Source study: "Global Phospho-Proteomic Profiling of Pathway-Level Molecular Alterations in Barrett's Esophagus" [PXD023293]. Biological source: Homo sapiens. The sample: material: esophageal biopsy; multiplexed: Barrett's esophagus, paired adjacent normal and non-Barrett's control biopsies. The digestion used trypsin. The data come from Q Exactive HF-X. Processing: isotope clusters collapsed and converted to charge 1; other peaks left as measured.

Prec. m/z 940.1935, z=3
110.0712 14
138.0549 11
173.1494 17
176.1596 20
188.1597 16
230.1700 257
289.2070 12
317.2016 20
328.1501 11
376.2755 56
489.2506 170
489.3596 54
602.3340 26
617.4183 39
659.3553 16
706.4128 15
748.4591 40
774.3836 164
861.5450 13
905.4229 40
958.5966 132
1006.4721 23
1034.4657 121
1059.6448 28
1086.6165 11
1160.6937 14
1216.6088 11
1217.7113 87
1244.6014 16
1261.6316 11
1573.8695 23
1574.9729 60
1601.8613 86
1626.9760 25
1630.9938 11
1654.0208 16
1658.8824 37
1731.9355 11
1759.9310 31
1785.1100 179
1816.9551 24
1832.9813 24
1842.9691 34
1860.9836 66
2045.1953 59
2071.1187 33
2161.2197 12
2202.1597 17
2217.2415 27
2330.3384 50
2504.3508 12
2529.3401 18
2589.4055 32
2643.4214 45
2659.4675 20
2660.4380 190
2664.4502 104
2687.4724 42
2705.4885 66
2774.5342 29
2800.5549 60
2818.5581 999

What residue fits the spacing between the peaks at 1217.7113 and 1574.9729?
Gap of 357.2616 observed, consistent with residue mass 357.2579 for lysine (K) with a TMT 6/10/11-plex tag.

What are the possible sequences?
[TMT6plex]-SGDLGDMEPLK[TMT6plex]GTTPLMQK[TMT6plex]I
Probability correct: 0.99

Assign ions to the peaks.
489.3596 [y2] | 617.4183 [y3] | 748.4591 [y4] | 861.5450 [y5] | 958.5966 [y6] | 1059.6448 [y7] | 1160.6937 [y8] | 1217.7113 [y9] | 1574.9729 [y10] | 1785.1100 [y12] | 2045.1953 [y14] | 2217.2415 [y16] | 2330.3384 [y17] | 317.2016 [b1] | 489.2506 [b3] | 602.3340 [b4] | 659.3553 [b5] | 774.3836 [b6] | 905.4229 [b7] | 1034.4657 [b8] | 1244.6014 [b10] | 1601.8613 [b11] | 1658.8824 [b12] | 1759.9310 [b13] | 1860.9836 [b14] | 2071.1187 [b16] | 2202.1597 [b17] | 2687.4724 [b19] | 1842.9691 [b14-18] | 289.2070 [a1] | 1006.4721 [a8] | 1216.6088 [a10] | 1573.8695 [a11] | 1731.9355 [a13] | 1832.9813 [a14] | 2659.4675 [a19] | 2818.5581 [parent] | 230.1700 [tag ion]

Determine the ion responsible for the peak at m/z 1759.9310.
m/z 1759.9310 is due to b13, that is, the first 13 residues (SGDLGDMEPLKGT), charge 1+.

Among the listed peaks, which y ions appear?
y2, y3, y4, y5, y6, y7, y8, y9, y10, y12, y14, y16 and y17.